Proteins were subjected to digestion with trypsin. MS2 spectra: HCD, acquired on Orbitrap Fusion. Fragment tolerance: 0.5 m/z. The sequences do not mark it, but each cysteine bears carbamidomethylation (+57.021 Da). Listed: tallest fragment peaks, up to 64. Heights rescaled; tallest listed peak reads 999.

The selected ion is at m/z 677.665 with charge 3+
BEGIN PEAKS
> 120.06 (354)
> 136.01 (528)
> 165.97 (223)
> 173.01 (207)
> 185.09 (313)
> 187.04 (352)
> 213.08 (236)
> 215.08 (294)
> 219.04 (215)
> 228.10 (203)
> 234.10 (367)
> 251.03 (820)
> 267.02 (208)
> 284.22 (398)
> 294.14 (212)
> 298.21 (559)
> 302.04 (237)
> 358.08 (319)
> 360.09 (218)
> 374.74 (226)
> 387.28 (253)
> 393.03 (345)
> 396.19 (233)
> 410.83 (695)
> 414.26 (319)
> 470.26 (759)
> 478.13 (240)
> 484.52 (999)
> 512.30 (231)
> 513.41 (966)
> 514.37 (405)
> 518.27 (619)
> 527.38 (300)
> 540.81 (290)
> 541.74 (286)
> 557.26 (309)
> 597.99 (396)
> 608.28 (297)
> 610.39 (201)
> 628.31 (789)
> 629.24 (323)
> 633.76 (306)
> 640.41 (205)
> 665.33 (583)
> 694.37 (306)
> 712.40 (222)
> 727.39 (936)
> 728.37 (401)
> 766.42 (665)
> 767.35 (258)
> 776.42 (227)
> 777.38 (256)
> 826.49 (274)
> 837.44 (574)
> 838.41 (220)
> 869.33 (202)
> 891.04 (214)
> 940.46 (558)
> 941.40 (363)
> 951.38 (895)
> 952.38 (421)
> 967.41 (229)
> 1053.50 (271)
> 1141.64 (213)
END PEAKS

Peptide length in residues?
Number of residues: 17.

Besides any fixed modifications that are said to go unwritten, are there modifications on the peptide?
Yes, this peptide carries a heavy SILAC label on R17.

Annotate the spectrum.
120.06,imm(F)
136.01,imm(Y)
185.09,y1
251.03,b2
387.28,y3
396.19,b3-H2O
410.83,b7(2+)
414.26,b3
484.52,b8(2+)
518.27,y4
540.81,b9(2+)
597.99,b10(2+)
608.28,b5
633.76,b11(2+)
665.33,y5
712.40,y12(2+)
766.42,y6
767.35,y6 M+1
837.44,y7
838.41,y7 M+1
891.04,y15(2+)
951.38,y8
952.38,y8 M+1
967.41,b8

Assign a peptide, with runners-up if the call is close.
LHYGHPDFINATFMTTR(+10), probability 99%

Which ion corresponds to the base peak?
Identity of m/z 484.52: b8(2+) - the first 8 residues (LHYGHPDF), charge 2+.

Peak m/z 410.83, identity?
The peak at m/z 410.83 belongs to b7(2+), i.e. the first 7 residues (LHYGHPD), charge 2+.